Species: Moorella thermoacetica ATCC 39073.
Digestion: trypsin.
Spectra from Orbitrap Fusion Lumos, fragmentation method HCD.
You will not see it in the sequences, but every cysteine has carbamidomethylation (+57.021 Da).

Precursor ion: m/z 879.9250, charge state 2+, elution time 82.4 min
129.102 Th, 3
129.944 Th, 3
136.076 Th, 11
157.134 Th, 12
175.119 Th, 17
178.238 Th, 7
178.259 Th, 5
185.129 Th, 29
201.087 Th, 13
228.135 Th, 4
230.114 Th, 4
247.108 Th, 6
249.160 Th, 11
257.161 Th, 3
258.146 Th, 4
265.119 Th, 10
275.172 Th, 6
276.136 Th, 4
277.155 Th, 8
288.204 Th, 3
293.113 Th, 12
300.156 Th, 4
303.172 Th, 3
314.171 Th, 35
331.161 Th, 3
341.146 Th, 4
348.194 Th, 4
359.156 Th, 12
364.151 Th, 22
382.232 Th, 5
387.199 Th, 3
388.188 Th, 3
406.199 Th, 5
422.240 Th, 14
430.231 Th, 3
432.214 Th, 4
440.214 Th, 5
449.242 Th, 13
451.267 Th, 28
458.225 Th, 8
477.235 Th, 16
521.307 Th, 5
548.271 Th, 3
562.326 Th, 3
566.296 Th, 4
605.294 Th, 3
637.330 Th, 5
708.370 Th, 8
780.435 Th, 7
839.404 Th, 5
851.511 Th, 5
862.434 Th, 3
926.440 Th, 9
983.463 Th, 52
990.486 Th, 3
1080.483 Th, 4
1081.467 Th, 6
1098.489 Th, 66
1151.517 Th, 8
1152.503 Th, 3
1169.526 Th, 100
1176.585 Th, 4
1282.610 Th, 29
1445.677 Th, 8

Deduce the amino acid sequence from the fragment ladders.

Precursor at m/z 879.9250 and 2+, hence neutral mass 1757.835 Da.

y series, read from the C-terminus, beginning at water plus a proton (19.018):
y1 175.119: +156.101 = R
y2 288.204: +113.085 = L/I
y3 451.267: +163.063 = Y
y4 566.296: +115.029 = D
y5 637.330: +71.034 = A
y6 708.370: +71.040 = A
y7 839.404: +131.034 = M
y8 926.440: +87.036 = S
y9 983.463: +57.023 = G
y10 1098.489: +115.026 = D
y11 1169.526: +71.037 = A
y12 1282.610: +113.084 = L/I
y13 1445.677: +163.067 = Y
Step from the last y ion to MH+: 313.17 = a gap, not read here

b ions: N-terminus first, starting mass one proton (1.007):
b2 185.129: +184.122 = a gap that may be A + L/I (this step gives no order)
b3 314.171: +129.042 = E
b4 477.235: +163.064 = Y

So far the sequence reads <gap 184.122>EYLADGSMAADYLR, with masses in place of the unread parts. L stands for leucine or isoleucine, which have the same mass.

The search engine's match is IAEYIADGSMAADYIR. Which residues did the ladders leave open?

IA weighs 184.121, for the gap of 184.122.
Peptide mass: 1757.829 Da (calculated).

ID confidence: almost certain, 99%
Annotation: 136.076 [immonium Y], 157.134 [a2], 175.119 [y1], 185.129 [b2], 201.087 [int AE], 249.160 [int YI-CO], 265.119 [int EY-CO], 277.155 [int YI], 288.204 [y2], 293.113 [int EY], 300.156 [int IAD], 314.171 [b3], 348.194 [int YIA], 364.151 [int AEY], 388.188 [int EYI-H2O], 406.199 [int EYI], 449.242 [a4], 451.267 [y3], 477.235 [b4], 566.296 [y4], 637.330 [y5], 708.370 [y6], 839.404 [y7], 926.440 [y8], 983.463 [y9], 1080.483 [y10-H2O], 1081.467 [y10-NH3], 1098.489 [y10], 1151.517 [y11-H2O], 1152.503 [y11-NH3], 1169.526 [y11], 1282.610 [y12], 1445.677 [y13]